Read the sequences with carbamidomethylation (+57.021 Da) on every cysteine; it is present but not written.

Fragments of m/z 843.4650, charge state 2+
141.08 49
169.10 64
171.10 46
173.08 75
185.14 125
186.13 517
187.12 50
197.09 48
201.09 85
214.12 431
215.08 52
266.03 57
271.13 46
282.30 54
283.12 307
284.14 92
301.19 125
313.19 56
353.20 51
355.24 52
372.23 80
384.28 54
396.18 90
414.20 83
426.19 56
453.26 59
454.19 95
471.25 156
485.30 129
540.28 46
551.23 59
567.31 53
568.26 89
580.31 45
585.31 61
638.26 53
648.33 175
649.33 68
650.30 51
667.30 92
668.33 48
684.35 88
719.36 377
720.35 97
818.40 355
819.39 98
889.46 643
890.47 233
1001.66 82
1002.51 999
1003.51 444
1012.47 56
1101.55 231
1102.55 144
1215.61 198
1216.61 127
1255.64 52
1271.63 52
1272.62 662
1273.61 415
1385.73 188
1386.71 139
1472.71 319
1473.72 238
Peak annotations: 185.14 -> y1 +R(+10.01), 313.19 -> y2 +Q, 485.30 -> y4 +AT, 648.33 -> y5 +Y, 719.36 -> y6 +A, 818.40 -> y7 +V, 889.46 -> y8 +A, 1002.51 -> y9 +L, 1101.55 -> y10 +V, 551.23 -> y10++, 1215.61 -> y11 +N, 1272.62 -> y12 +G, 1385.73 -> y13 +L, 1472.71 -> y14 +S, 214.12 -> b2 +NV, 301.19 -> b3 +S, 471.25 -> b5 +LG, 585.31 -> b6 +N, 684.35 -> b7 +V, 197.09 -> b2-NH3, 283.12 -> b3-H2O, 453.26 -> b5-H2O, 454.19 -> b5-NH3, 567.31 -> b6-H2O, 568.26 -> b6-NH3, 667.30 -> b7-NH3, 186.13 -> a2, 396.18 -> b4-H2O or y3-H2O, 414.20 -> y3 or b4, 649.33 -> y5 isotope, 668.33 -> b7-NH3 isotope, 720.35 -> y6 isotope, 819.39 -> y7 isotope, 890.47 -> y8 isotope, 1003.51 -> y9 isotope, 1102.55 -> y10 isotope, 1216.61 -> y11 isotope, 1273.61 -> y12 isotope, 1386.71 -> y13 isotope, 1473.72 -> y14 isotope
Best hit: NVSLGNVLAVAYATQR(+10.01), 99%
Mods: a heavy SILAC label on R16; Chemical formula: C67[13C]6H122N18[15N]4O23; Monoisotopic mass: 1684.9136 Da; Precursor mass error: +1.1 ppm; Cleavages seen: 13 of 15; Source protein: Dipeptidyl peptidase 3 (DPP3, Q9NY33); Taxon: Homo sapiens; Precursor neutral mass: 1684.915 Da; Order not shown by the fragments: N1-V2, A13-T14

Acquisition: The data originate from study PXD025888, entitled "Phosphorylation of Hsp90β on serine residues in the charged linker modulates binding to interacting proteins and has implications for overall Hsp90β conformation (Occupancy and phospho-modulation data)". The sample material stems from Homo sapiens. The measurements were made on Orbitrap Fusion. Fragments were measured at unit resolution, so match them within 0.5 m/z.